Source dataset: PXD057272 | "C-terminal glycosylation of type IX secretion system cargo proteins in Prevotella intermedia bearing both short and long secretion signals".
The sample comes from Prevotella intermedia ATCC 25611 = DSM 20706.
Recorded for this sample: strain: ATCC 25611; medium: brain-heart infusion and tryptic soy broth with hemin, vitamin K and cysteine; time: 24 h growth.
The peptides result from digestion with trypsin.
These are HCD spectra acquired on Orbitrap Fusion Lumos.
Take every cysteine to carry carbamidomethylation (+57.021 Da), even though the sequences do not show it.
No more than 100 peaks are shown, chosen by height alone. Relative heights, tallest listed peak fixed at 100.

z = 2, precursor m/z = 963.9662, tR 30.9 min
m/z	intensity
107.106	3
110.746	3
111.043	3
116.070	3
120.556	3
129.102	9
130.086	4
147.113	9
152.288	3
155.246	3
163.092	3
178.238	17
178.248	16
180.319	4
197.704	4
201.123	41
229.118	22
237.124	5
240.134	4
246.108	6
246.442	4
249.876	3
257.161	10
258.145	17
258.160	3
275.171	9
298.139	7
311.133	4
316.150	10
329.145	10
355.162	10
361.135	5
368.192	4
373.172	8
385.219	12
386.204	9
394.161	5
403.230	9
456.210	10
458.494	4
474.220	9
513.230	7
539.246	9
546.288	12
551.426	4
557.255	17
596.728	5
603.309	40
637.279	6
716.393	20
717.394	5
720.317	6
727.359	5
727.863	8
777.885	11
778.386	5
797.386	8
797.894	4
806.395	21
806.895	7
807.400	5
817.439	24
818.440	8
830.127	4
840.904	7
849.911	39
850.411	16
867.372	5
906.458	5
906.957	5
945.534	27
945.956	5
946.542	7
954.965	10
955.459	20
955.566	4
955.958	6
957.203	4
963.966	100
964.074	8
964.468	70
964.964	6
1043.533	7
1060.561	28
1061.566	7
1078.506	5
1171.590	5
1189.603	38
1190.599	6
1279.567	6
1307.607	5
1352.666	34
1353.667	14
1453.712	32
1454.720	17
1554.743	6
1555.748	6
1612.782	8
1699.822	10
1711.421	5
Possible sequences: {"DLSGTTYEDKTLGE[+14.0157]QQK": "fairly high"}
PTMs: methylation on E14
Elemental formula: C81H131N21O33
Theoretical neutral mass: 1925.9218 Da
Precursor mass error: -2.1 ppm
Explained intensity: 83%
Residues whose order the peaks leave open: none
Fragment ions:
- y1 +K, 147.113
- y2 +Q, 275.171
- y3 +Q, 403.230
- y4 +E[+14.0157], 546.288
- y5 +G, 603.309
- y6 +L, 716.393
- y7 +T, 817.439
- y8 +K, 945.534
- y9 +D, 1060.561
- y10 +E, 1189.603
- y11 +Y, 1352.666
- y12 +T, 1453.712
- y12^2, 727.359
- y13^2 +T, 777.885
- y14^2 +G, 806.395
- y15^2 +S, 849.911
- y16^2 +L, 906.458
- b2 +DL, 229.118
- b3 +S, 316.150
- b4 +G, 373.172
- b5 +T, 474.220
- b8 +TYE, 867.372
- y1-18, 129.102
- y1-17, 130.086
- y2-18, 257.161
- y2-17, 258.145
- y3-18, 385.219
- y3-17, 386.204
- y9-17, 1043.533
- y10-18, 1171.590
- y14-18^2, 797.386
- y15-18^2, 840.904
- b3-18, 298.139
- b4-18, 355.162
- b5-18, 456.210
- b6-18, 557.255
- b7-18, 720.317
- b12-17, 1307.607
- a2, 201.123
- p-18^2, 954.965
- p-17^2, 955.459
- p^2, 963.966
- int(SGT), 246.108
- int(GE[+14.0157]Q-18), 311.133
- int(GE[+14.0157]Q), 329.145
- int(TYE), 394.161
- y6 iso1, 717.394
- y12^2 iso1, 727.863
- y13^2 iso1, 778.386
- y14-18^2 iso1, 797.894
- y14^2 iso1, 806.895
- y14^2 iso2, 807.400
- y7 iso1, 818.440
- y15^2 iso1, 850.411
- y16^2 iso1, 906.957
- y8 iso1, 946.542
- p-17^2 iso1, 955.958
- p^2 iso1, 964.468
- p^2 iso2, 964.964
- y9 iso1, 1061.566
- y10 iso1, 1190.599
- y11 iso1, 1353.667
- y12 iso1, 1454.720